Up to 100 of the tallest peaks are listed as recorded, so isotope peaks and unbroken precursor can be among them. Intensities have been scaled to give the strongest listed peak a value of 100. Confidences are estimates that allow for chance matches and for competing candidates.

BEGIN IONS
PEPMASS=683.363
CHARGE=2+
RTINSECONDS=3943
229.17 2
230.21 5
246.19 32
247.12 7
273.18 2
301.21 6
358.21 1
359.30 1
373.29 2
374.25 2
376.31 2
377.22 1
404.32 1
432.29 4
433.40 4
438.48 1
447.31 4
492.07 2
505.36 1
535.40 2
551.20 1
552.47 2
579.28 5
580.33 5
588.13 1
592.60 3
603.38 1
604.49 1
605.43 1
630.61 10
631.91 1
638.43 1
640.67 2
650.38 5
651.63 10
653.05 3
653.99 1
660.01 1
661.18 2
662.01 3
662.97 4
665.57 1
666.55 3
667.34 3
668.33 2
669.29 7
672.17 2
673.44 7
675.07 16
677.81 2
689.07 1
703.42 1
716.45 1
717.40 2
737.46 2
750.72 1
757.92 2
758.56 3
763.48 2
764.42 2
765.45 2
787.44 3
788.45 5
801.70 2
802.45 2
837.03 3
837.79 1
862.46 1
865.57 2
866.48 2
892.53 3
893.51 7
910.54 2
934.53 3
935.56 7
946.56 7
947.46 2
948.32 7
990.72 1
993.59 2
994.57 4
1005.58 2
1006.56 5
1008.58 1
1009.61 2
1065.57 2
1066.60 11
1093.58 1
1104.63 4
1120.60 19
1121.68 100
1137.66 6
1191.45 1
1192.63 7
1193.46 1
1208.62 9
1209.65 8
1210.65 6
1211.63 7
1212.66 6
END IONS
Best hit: (+229.16)-AMFANQLDAR - 99%
Mods: a TMT 6/10/11-plex tag on the N-terminus; Intensity explained: 18%; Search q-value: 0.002; Observed mass: 1364.711 Da; Residues the ladder does not order: N5-Q6, L7-D8, A9-R10
Assignments:
* 246.19 = y2
* 787.44 = y7
* 934.53 = y8
* 1065.57 = y9
* 301.21 = b1
* 432.29 = b2
* 579.28 = b3
* 650.38 = b4
* 892.53 = b6
* 1120.60 = b8
* 273.18 = a1

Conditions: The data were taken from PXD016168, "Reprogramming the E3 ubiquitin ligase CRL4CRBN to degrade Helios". Biological source: Homo sapiens. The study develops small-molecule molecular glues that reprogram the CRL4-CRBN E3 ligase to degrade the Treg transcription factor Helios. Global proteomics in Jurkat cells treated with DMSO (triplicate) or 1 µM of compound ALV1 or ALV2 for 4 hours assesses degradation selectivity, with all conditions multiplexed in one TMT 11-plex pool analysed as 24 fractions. Experimental condition: run type: fraction series; strain: Jurkat; material: cells; health: T-cell acute lymphoblastic leukemia cell line; time: 4 hours; tmt channels: vehicle (DMSO) x3, ALV1 1 µM, ALV2 1 µM; fraction: 9. The digestion used trypsin. Peptides were fragmented with CID and the spectra were recorded on Orbitrap Fusion Lumos. Fragment masses are of low resolution, good to about 0.5 m/z.